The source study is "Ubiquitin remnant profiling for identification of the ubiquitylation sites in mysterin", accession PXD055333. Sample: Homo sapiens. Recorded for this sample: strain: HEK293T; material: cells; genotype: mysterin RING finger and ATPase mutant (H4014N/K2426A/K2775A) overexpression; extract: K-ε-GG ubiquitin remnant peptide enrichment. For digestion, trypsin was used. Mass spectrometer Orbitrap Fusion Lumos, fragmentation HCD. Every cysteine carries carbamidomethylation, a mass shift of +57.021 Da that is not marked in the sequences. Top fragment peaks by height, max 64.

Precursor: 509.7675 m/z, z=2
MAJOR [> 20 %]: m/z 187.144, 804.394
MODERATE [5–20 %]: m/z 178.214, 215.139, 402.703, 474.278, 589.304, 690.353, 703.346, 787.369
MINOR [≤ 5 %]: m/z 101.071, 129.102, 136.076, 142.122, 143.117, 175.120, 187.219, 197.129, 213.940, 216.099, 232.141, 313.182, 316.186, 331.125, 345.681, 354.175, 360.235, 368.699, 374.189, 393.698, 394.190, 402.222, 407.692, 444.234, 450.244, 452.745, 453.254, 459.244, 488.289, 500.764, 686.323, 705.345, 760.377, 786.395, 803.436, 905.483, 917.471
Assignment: TITNDK[GG]GR, probability 0.99
Modified residues: a diglycine remnant of ubiquitin on K6
Molecular formula: C40H71N15O16
Calculated mass: 1017.5203 Da
Intensity explained: 83%
Backbone bonds with an ion: 7 of 7
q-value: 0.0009
Order taken from the database: none
Explained peaks: y1 at 175.12, a2 at 187.14, b2-18 at 197.13, b2 at 215.14, TN internal at 216.10, y2 at 232.14, b3 at 316.19, TND internal at 331.13, y6-18(2+) at 393.70, y6-17(2+) at 394.19, y6(2+) at 402.70, y7-18(2+) at 450.24, y7(2+) at 459.24, y3 at 474.28, p-18(2+) at 500.76, y4 at 589.30, y5-17 at 686.32, y5 at 703.35, y6-17 at 787.37, y6 at 804.39, y7 at 917.47